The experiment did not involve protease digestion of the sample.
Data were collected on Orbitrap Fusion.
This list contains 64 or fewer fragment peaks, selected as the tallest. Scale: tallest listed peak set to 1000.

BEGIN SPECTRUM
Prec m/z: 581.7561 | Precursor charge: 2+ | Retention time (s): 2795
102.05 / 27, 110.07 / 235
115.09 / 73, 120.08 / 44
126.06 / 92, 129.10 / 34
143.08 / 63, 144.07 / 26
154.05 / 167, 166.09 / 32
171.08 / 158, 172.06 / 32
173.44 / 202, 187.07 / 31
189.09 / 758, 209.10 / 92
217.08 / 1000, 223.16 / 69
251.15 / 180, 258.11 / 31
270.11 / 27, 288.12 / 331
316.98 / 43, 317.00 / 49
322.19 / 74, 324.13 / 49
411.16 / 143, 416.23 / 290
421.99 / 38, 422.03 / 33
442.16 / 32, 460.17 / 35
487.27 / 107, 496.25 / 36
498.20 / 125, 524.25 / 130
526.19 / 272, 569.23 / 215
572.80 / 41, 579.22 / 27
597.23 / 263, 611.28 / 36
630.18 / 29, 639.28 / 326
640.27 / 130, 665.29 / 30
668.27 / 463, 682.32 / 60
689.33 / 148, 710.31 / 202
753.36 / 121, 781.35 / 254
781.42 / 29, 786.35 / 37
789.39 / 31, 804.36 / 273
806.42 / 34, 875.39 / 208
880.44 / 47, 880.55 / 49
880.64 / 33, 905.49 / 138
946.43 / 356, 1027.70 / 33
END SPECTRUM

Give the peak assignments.
ion	m/z
imm E	102.05
imm H	110.07
int AA-CO	115.09
imm F	120.08
int AA	143.08
y1	166.09
int AD	187.07
a2	189.09
int AH	209.10
b2	217.08
int HL-CO	223.16
int HL	251.15
int AAD	258.11
b3-H2O	270.11
b3	288.12
int AHL	322.19
int DAH	324.13
int SDAH	411.16
y3	416.23
y4	487.27
y6	689.33
y7-H2O	786.35
y7	804.36
y8	875.39
y9	946.43

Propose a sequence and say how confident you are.
SEAADSDAHLF, 99%

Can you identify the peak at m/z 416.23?
Ion: y3. m/z: 416.23. Corresponds to the last 3 residues (HLF), charge 1+.

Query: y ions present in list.
y1, y3, y4, y6, y7, y8 and y9.

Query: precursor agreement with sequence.
By calculation the m/z is 581.7542, which means an error of +3.3 ppm.